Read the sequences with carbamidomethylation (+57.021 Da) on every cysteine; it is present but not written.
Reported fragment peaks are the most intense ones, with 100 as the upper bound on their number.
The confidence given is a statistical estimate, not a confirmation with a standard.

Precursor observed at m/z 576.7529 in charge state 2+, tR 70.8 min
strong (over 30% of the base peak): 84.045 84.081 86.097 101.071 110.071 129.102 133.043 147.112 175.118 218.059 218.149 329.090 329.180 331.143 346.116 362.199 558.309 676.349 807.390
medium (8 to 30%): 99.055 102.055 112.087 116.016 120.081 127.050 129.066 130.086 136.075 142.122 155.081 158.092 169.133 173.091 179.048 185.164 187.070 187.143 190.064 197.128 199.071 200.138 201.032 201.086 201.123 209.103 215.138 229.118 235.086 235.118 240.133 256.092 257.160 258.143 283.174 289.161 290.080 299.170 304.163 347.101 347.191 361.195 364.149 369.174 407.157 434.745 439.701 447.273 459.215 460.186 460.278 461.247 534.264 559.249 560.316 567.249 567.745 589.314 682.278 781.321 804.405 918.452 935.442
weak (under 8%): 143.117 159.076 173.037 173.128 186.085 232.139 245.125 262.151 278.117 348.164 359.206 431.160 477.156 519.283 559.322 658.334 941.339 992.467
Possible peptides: {"CGQMSEIEAK": "almost certain"}
Molecular formula: C45H77N13O18S2
Mass error: -3.3 ppm
From protein: Talin-1 (TLN1, Q9Y490)
Observed mass: 1151.491 Da
Peak labels: Imm-E-H2O at 84.045 | Imm-K-NH3 at 84.081 | Imm-L/I at 86.097 | Imm-Q at 101.071 | Imm-E at 102.055 | y1-H2O at 129.102 | y1-NH3 at 130.086 | a1 at 133.043 | y1 at 147.112 | a2 at 190.064 | y2-H2O at 200.138 | y2-NH3 at 201.123 | b2 at 218.059 | y2 at 218.149 | b3-NH3 at 329.090 | y3-H2O at 329.180 | b3 at 346.116 | y3 at 347.191 | y4 at 460.278 | b4 at 477.156 | p-H2O^2 at 567.745 | y5 at 589.314 | y6-H2O at 658.334 | y6 at 676.349 | y7 at 807.390 | y8 at 935.442 | y9 at 992.467

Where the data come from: Sample organism: Homo sapiens. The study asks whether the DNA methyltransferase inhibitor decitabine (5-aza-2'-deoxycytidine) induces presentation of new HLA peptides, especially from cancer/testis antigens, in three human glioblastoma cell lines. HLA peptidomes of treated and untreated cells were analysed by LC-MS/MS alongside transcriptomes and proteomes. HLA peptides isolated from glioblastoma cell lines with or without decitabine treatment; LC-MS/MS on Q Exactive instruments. Experimental condition: material: glioblastoma cell line cells. Precursor fragmentation: HCD.